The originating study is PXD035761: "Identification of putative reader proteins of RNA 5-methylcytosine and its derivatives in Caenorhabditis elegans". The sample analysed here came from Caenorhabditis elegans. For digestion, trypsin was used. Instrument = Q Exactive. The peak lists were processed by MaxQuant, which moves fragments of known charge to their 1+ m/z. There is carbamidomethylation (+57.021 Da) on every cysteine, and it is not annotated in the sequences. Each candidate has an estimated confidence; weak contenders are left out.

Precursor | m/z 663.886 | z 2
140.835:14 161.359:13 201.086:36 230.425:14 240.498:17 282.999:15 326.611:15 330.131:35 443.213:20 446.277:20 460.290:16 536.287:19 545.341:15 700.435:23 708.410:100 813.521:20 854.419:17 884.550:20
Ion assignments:
m/z 700.44: y6
m/z 813.52: y7 +I
m/z 884.55: y8 +A
m/z 201.09: b2 +AE
m/z 330.13: b3 +E
m/z 443.21: b4 +I
Candidate peptides:
* AEEIAILQAQLK (probable)
Modifications: none
Molecular formula: C59H103N15O19
Matched intensity: 36%
Bond coverage: 5 of 11
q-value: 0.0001
From protein: Kinesin-like protein klp-19 (klp-19, O45935)
Residues whose order the peaks leave open: A1-E2, L7-K12